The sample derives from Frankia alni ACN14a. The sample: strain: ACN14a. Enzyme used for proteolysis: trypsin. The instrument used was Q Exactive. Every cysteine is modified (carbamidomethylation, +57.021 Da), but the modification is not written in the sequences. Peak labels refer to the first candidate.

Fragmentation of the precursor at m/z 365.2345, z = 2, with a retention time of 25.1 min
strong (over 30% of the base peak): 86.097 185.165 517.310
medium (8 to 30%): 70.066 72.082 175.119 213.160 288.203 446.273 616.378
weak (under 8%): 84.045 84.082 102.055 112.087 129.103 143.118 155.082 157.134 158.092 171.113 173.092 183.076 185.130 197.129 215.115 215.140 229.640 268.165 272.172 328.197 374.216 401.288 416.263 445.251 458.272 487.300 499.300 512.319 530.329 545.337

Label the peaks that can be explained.
L/I immonium 86.097 | y5 517.310 | a2 185.165 | y1 175.119 | V immonium 72.082 | b2 213.160 | y4 446.273 | y6 616.378 | int AT-H2O 155.082 | y5-H2O 499.300 | int TL-H2O 197.129 | y2-NH3 215.115 | y3-NH3 328.197 | int VA 171.113 | y1-NH3 158.092 | int VA-CO 143.118 | int AT 173.092 | R-NH3 immonium 112.087 | int TL 215.140

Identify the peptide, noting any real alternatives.
IVATLGR
Match confidence: 0.98

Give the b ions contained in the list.
b2.

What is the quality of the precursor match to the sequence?
Referenced to the computed m/z of 365.2345, the error is 0.0 ppm.

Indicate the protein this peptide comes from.
Phosphoribosylformylglycinamidine synthase subunit PurL (purL, Q0RB35), residues 68 to 74.

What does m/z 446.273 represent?
The signal at m/z 446.273 corresponds to y4, namely the last 4 residues (TLGR), charge 1+.